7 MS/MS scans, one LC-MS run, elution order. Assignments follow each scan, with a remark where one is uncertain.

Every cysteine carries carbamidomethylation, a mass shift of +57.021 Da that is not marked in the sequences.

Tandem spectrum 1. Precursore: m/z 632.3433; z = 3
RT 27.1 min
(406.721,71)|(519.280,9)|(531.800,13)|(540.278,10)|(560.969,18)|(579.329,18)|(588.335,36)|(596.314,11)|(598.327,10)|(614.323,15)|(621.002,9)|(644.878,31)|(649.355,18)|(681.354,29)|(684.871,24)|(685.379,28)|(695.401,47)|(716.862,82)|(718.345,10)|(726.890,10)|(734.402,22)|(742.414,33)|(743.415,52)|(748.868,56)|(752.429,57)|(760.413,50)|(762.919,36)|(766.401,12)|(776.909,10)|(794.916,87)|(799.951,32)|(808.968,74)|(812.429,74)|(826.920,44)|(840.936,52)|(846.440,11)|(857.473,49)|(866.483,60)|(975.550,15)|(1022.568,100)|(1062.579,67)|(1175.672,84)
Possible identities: {"YDLNTIISSKP[Oxidation]KDEKK": "70%"}
What each peak is: y4 at 519.280 | y9^2 at 531.800 | y10-H2O^2 at 579.329 | y10^2 at 588.335 | y11^2 at 644.878 | y12^2 at 695.401 | y6-H2O at 742.414 | y13-H2O^2 at 743.415 | y13^2 at 752.429 | y6 at 760.413 | y14-H2O^2 at 799.951 | y14^2 at 808.968 | y15-H2O^2 at 857.473 | y15^2 at 866.483 | y8 at 975.550 | y9 at 1062.579 | y10 at 1175.672

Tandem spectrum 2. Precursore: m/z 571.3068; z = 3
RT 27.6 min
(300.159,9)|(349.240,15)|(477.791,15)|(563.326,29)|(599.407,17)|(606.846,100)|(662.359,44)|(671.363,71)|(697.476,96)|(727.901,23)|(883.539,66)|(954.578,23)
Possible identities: {"AGELESGNAGEPAKLIR": "90%"}
Modifications: none
Calculated mass: 1710.8901 Da
What each peak is: GEL internal at 300.159 | y6^2 at 349.240 | y9^2 at 477.791 | y11^2 at 563.326 | y12^2 at 606.846 | y13-H2O^2 at 662.359 | y13^2 at 671.363 | y6 at 697.476 | y14^2 at 727.901 | y8 at 883.539 | y9 at 954.578

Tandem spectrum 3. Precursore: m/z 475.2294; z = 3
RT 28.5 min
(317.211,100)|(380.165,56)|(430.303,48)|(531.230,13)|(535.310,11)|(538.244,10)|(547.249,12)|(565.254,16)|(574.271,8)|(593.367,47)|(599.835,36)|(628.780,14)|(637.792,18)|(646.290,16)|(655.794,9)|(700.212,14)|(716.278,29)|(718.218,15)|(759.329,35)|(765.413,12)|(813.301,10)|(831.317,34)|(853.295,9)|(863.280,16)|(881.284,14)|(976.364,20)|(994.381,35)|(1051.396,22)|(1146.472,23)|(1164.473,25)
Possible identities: {"IYDKDGDYIGIK + an aluminium ion in place of three protons (+23.958 Da) (site open)": "90%"}
Protein: PLAT domain-containing protein 1 (PLAT1, O65660)
Protein positions: 53-64
What each peak is: y4 at 430.303 | y10-H2O^2 at 565.254 | y10^2 at 574.271 | y5 at 593.367 | y11^2 at 655.794 | b6 at 716.278 | y7 at 765.413 | b7-H2O at 813.301 | b7 at 831.317 | b8-H2O at 976.364 | b8 at 994.381 | b10-H2O at 1146.472 | b10 at 1164.473

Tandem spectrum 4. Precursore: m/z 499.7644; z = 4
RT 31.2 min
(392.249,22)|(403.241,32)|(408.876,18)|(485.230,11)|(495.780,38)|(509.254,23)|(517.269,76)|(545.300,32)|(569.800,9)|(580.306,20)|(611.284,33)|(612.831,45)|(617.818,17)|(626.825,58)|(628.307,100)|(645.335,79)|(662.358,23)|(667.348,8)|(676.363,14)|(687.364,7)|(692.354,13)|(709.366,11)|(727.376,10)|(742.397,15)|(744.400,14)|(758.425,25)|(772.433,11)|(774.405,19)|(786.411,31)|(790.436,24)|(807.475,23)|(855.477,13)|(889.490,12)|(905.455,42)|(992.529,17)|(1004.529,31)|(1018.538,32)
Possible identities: {"SFIDKKAW[Oxidation]PYVQNDLR": "40%"}
What each peak is: y4 at 517.269 | b9^2 at 545.300 | b10-H2O^2 at 617.818 | b10^2 at 626.825 | y5-NH3 at 628.307 | y5 at 645.335 | b11-H2O^2 at 667.348 | b11^2 at 676.363 | y6-NH3 at 727.376 | y6 at 744.400 | y12-H2O^2 at 758.425 | b7-H2O at 772.433 | b7 at 790.436 | b8 at 992.529 | y8 at 1004.529

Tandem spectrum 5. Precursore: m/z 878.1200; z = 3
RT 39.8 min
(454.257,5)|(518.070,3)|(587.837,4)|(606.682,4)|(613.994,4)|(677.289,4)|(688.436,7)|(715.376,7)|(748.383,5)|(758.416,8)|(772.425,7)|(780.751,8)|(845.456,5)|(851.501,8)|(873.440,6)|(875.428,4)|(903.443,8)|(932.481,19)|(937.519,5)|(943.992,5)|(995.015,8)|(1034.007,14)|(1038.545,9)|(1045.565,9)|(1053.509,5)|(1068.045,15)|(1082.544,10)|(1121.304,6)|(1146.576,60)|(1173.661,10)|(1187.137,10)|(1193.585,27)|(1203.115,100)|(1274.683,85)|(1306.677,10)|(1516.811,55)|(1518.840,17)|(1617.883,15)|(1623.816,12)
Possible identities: {"RASSMEEVLREADLISLHPVLDK and an aluminium ion in place of three protons (+23.958 Da), position not fixed by the fragments": "40%"}
What each peak is: y7 at 845.456 | y8 at 932.481 | y9 at 1045.565 | b19^2 at 1068.045 | y21^2 at 1203.115

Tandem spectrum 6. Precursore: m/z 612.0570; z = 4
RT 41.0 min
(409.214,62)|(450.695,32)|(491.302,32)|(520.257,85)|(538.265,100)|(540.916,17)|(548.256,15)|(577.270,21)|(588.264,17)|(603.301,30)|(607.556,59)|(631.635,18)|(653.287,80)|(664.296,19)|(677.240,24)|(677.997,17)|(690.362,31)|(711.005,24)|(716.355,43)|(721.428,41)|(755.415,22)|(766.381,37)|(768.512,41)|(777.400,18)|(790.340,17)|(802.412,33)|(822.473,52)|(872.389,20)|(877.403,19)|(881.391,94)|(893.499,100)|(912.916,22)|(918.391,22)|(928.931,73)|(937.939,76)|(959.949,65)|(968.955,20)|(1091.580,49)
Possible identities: {"QGIPLITGRFDSLEQLDEFSR with an aluminium ion in place of three protons (+23.958 Da) (unlocalised)": "40%"}
What each peak is: y3 at 409.214 | y7-H2O^2 at 450.695 | b5-H2O at 491.302 | y4-H2O at 520.257 | y4 at 538.265 | parent-H2O^4 at 607.556 | y5 at 677.240 | y18^3 at 716.355 | b14-H2O^2 at 755.415 | y6 at 790.340 | y7 at 918.391 | y16-H2O^2 at 959.949 | y16^2 at 968.955

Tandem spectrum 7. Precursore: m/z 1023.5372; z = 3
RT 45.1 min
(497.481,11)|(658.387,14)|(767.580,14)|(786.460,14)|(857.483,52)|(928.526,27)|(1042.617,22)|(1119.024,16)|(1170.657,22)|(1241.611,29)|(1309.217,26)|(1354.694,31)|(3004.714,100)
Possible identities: {"DDSSGNKPDVILIGTGSELEIAAQAAEVLR": "60%"}
What each peak is: y6 at 658.387 | y7 at 786.460 | y8 at 857.483 | y9 at 928.526 | y11 at 1170.657 | b12 at 1241.611 | b13 at 1354.694

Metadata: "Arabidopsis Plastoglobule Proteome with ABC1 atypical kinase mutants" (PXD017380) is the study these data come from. Sample from Arabidopsis thaliana. The sample: strain: Col-0; time: 2.5 weeks growth; medium: soil, 16 hour photoperiod. Proteins were subjected to digestion with trypsin. Run on Q Exactive.